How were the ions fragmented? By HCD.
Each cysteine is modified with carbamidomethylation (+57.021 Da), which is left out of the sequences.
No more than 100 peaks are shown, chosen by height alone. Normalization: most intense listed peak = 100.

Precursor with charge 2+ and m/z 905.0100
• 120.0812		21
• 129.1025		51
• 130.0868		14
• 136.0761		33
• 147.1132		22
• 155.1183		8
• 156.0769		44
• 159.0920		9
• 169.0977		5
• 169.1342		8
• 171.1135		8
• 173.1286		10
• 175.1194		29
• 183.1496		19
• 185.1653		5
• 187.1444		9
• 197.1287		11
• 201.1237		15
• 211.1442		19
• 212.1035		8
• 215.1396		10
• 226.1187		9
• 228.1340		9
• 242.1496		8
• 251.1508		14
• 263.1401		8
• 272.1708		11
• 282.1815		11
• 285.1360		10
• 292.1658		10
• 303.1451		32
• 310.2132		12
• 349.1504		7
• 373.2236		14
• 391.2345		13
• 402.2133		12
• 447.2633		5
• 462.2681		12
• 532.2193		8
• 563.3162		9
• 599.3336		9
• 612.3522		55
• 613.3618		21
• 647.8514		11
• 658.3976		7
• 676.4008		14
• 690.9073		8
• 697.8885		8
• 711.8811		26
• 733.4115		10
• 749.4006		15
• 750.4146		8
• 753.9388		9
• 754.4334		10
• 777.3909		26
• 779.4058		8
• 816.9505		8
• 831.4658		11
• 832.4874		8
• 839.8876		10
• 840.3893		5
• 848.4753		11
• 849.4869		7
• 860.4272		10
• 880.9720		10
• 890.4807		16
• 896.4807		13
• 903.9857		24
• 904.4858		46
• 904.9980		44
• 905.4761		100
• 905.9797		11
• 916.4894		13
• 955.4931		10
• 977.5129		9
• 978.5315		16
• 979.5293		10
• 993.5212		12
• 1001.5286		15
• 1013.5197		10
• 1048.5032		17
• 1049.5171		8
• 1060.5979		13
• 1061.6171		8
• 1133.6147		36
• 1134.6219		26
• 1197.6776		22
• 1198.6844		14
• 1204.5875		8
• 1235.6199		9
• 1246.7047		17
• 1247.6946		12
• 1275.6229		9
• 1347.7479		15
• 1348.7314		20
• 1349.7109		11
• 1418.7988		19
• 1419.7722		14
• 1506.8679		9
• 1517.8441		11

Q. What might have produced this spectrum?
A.
* KYVATLGVEVHPLVFH - very high

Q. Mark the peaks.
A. y5 612.3522, y1 156.0769, y10 1133.6147, imm. Y 136.0761, y2 303.1451, y10 isotope 1134.6219, b11 1197.6776, imm. F 120.0812, int. PL-CO 183.1496, y13 1418.7988, int. PL 211.1442, y11 1246.7047, y6 749.4006, y12 1347.7479, b11 isotope 1198.6844, b3-H2O 373.2236, b6 676.4008, p-NH3²⁺ 896.4807, b3 391.2345, b10 1060.5979, y3 402.2133, b4 462.2681, int. PLV 310.2132, int. TL-H2O 197.1287, y7 848.4753, b12²⁺ 647.8514, y14 1517.8441, b7 733.4115, b2 292.1658, int. TL 215.1396, y2-H2O 285.1360, b11²⁺ 599.3336, b14²⁺ 753.9388, b14 1506.8679, int. TL-CO 187.1444, b5 563.3162, y8 977.5129, y14-H2O²⁺ 750.4146, int. VA 171.1135, b8 832.4874, int. YV 263.1401, b6-H2O 658.3976

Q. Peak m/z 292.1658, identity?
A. Peak at m/z 292.1658, assigned b2: the first 2 residues (KY), charge 1+.

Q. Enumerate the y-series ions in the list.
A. y1, y2, y3, y5, y6, y7, y8, y10, y11, y12, y13 and y14.

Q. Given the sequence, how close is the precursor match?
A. The m/z calculates to 905.0065, so the error is +3.8 ppm.